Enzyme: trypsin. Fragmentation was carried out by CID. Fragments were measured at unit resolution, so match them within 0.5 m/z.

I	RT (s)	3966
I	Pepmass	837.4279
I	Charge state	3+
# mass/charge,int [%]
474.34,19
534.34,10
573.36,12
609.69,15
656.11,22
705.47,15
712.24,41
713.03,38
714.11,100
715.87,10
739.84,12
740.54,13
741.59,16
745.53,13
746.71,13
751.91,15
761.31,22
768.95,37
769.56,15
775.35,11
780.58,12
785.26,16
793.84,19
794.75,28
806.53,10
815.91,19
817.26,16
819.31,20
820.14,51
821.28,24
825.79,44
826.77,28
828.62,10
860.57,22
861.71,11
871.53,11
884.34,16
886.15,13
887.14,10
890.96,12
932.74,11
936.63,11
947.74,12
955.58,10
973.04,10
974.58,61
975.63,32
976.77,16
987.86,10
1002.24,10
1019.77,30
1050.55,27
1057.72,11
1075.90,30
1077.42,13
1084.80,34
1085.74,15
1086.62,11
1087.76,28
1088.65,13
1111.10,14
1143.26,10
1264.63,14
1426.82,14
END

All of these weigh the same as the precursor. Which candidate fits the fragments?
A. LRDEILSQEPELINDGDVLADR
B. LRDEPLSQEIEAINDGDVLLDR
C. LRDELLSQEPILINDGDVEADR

(A)
Ion types: b and y; matched: 18 for A, 4 for B and 9 for C.

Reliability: 0.99
Fragment matches: 714.11 y13^2, 974.58 y9, 825.79 b14^2, 712.24 b12^2, 768.95 b13^2, 1084.80 b9, 975.63 y9 13C, 1075.90 b19^2, 1087.76 y10, 656.11 b11^2, 860.57 y8, 474.34 y4, 817.26 b14-H2O^2, 1085.74 b9 13C, 1111.10 b20^2, 1426.82 y13, 886.15 y16^2, 740.54 b6, 745.53 y7, 1088.65 y10 13C, 573.36 y5, 861.71 y8 13C, 955.58 b8